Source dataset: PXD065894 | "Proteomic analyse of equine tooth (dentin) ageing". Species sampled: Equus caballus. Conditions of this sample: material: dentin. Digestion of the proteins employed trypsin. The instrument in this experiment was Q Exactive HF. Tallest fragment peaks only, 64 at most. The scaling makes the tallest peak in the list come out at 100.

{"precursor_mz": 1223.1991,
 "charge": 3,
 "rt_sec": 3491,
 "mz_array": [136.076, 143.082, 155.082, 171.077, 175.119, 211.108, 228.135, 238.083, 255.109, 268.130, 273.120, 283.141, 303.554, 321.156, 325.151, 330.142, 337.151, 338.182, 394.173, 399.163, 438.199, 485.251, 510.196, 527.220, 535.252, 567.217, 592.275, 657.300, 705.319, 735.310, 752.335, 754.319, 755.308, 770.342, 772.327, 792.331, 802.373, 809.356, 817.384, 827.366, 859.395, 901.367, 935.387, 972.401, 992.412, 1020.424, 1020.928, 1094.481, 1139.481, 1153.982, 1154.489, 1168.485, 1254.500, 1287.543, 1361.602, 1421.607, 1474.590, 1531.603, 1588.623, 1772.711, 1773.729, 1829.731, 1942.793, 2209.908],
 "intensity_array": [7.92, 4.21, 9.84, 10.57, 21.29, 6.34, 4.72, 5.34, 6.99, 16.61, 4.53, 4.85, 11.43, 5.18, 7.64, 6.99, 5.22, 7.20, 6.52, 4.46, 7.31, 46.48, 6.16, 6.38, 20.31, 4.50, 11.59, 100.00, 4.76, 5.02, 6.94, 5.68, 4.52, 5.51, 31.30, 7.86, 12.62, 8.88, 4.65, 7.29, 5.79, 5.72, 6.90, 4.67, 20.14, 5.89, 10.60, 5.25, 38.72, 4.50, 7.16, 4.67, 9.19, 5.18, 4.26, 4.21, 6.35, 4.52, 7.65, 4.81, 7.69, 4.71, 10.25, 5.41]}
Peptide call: GSQGSQGPAGPP[Oxidation]GPP[Oxidation]GPP[Oxidation]GPP[Oxidation]GPSGGGYDFGYDGDFYR
Chance of being right: 60%
Precursor neutral mass: 3666.575 Da
Peak labels: y1 = 175.119, y2 = 338.182, y3 = 485.251, y5 = 657.300, y6 = 772.327, y7 = 935.387, y8 = 992.412, y9 = 1139.481, y10 = 1254.500, y12 = 1474.590, y13 = 1531.603, y14 = 1588.623, y16 = 1772.711, y17 = 1829.731, y18 = 1942.793, y19++ = 1020.424, y21 = 2209.908, y22++ = 1153.982, y25++ = 1287.543, b3 = 273.120, b4 = 330.142, b9 = 770.342, b10 = 827.366, b13 = 1094.481, b16 = 1361.602, y2-NH3 = 321.156, y6-H2O = 754.319, y6-NH3 = 755.308, b3-H2O = 255.109, b5-H2O = 399.163, b6-H2O = 527.220, b9-H2O = 752.335, b10-H2O = 809.356, P[Oxidation]G-CO internal = 143.082, GP internal = 155.082, P[Oxidation]G internal = 171.077, PP[Oxidation] internal = 211.108, GPP[Oxidation] internal = 268.130, QGP internal = 283.141, GPP[Oxidation]G internal = 325.151, P[Oxidation]GPP[Oxidation]G internal = 438.199, PP[Oxidation]GPP[Oxidation]G internal = 535.252, imm. Y = 136.076, y19++ iso1 = 1020.928, y22++ iso1 = 1154.489, y16 iso1 = 1773.729